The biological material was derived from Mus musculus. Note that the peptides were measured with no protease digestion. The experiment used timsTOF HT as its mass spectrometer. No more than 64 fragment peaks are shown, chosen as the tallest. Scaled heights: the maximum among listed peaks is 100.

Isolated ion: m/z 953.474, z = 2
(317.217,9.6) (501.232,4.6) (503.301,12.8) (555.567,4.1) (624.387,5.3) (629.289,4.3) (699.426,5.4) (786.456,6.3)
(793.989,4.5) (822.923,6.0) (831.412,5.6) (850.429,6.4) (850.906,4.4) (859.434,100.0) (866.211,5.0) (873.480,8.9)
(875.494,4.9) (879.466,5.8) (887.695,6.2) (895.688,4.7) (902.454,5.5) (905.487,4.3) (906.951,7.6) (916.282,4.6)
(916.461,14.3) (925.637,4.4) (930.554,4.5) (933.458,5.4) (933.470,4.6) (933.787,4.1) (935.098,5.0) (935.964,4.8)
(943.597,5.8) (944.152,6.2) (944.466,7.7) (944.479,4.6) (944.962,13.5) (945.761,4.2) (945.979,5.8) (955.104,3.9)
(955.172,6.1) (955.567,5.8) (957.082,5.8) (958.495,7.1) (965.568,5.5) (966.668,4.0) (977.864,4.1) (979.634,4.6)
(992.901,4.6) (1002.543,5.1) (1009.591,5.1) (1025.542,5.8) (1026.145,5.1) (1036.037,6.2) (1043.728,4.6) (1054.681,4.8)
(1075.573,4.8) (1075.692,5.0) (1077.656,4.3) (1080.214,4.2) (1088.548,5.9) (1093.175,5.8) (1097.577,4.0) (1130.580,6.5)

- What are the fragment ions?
  317.22 -> y3, 501.23 -> b5, 503.30 -> y4, 624.39 -> internal PVWKL, 629.29 -> b6, 699.43 -> y6, 786.46 -> y7, 850.43 -> y15-H2O++, 850.91 -> b15-NH3++, 859.43 -> y15++, 873.48 -> y8, 906.95 -> b16-H2O++, 944.47 -> precursor-H2O++, 944.96 -> precursor-NH3++, 1002.54 -> y9, 1130.58 -> y10

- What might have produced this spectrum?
  STPQSQFQESSPVWKLG (confidence 0.99)

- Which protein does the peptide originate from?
  Methylmalonyl-CoA epimerase, mitochondrial (Mcee, Q9D1I5), residues 32 to 48.

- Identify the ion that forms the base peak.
  m/z 859.434 is identified as y15++, representing the last 15 residues (PQSQFQESSPVWKLG), charge 2+.

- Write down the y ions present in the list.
  y3, y4, y6, y7, y8, y9, y10 and y15.